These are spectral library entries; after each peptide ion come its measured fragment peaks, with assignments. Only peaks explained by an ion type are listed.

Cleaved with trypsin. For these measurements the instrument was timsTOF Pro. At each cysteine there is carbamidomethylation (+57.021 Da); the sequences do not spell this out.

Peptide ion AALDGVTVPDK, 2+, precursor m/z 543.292
[359.193]=50 (y_3)
[406.710]=6 (y_8-H2O++)
[440.245]=7 (y_4-H2O)
[458.262]=7 (y_4)
[472.258]=18 (y_9++)
[527.274]=16 (b_6)
[559.316]=29 (y_5)
[658.376]=17 (y_6)
[715.395]=70 (y_7)
[812.422]=18 (y_8-H2O)
[830.420]=100 (y_8)
[943.504]=56 (y_9)
[1014.538]=10 (y_10)
Probability correct: 0.99

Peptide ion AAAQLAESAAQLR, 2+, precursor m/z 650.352
[313.187]=3 (internal AQL)
[342.178]=9 (b_4)
[384.223]=5 (internal AAQL)
[416.260]=3 (y_3)
[455.261]=4 (b_5)
[487.297]=17 (y_4)
[534.790]=12 (y_10-H2O++)
[541.311]=6 (y_5-NH3)
[558.334]=8 (y_5)
[570.802]=4 (y_11-NH3++)
[637.325]=3 (b_7-H2O)
[645.364]=27 (y_6)
[655.337]=5 (b_7)
[756.387]=5 (y_7-H2O)
[774.404]=88 (y_7)
[845.440]=100 (y_8)
[941.493]=5 (y_9-NH3)
[958.524]=59 (y_9)
[1086.579]=9 (y_10)
Probability correct: 0.99